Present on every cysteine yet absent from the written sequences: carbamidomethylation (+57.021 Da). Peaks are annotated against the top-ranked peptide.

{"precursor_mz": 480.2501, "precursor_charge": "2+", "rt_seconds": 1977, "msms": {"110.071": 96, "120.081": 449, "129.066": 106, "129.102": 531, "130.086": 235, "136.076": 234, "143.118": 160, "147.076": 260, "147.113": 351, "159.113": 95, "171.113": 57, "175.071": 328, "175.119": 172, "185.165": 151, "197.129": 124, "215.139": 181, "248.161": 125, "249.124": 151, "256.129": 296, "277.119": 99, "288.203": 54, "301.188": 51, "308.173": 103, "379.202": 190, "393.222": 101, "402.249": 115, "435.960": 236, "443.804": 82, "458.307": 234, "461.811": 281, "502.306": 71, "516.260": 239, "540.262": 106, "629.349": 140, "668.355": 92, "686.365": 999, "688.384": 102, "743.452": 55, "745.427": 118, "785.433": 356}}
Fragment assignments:
147.113 y1 +K
248.161 y2 +T
379.202 y3 +M
516.260 y4 +H
629.349 y5 +L
686.365 y6 +G
785.433 y7 +V
393.222 y7++
175.071 b2 +SS
129.102 y1-H2O
130.086 y1-NH3
668.355 y6-H2O
256.129 b3-H2O
147.076 a2
143.118 internal GL-CO
171.113 internal GL
308.173 internal GLH
110.071 Imm-H
Candidates, best first: {"SSVGLHMTK": "firm"}
Modified residues: none
Formula: C40H70N12O13S
Precursor error: -5.2 ppm
Share of listed intensity explained: 59%
Backbone bonds with an ion: 7 of 8
Source protein: Spliceosome associated factor 3, U4/U6 recycling protein (SART3, Q15020)

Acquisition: The sample comes from Homo sapiens. Spectra were acquired by HCD fragmentation.